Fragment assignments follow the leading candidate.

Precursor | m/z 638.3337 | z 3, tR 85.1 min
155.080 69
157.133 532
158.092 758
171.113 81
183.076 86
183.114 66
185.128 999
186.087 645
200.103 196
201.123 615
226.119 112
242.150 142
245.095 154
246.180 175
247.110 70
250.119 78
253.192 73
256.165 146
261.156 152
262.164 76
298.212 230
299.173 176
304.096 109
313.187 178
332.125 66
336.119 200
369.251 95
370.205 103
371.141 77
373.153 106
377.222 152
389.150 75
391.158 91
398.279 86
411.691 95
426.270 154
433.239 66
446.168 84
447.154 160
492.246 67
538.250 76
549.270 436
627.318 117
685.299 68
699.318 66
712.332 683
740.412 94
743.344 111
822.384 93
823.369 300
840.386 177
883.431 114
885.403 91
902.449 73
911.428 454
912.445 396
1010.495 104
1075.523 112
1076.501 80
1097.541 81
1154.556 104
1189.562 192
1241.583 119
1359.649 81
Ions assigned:
| m/z | ion |
|---|---|
| 158.092 | a(2) |
| 186.087 | b(2) |
| 242.150 | ALG internal |
| 256.165 | AIA internal |
| 299.173 | b(3) |
| 313.187 | AALG internal |
| 336.119 | YGD internal |
| 369.251 | IAAL internal |
| 370.205 | b(4) |
| 433.239 | y(4) |
| 627.318 | y(6) |
| 740.412 | y(7) |
| 912.445 | y(9) |
| 1075.523 | y(10) |
| 1189.562 | y(11) |
| 1359.649 | y(13) |
Shortlist:
1) (cam)-GAIAALGINYGDLGHQTGK 0.65
2) none of these 0.35

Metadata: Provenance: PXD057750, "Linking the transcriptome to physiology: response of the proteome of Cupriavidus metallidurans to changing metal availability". Derived from Cupriavidus metallidurans CH34. Recorded for this sample: medium: Tris-buffered mineral salt medium with sodium gluconate. Proteins were cut into peptides with trypsin. Precursors were fragmented using HCD; instrument: Orbitrap Exploris 480.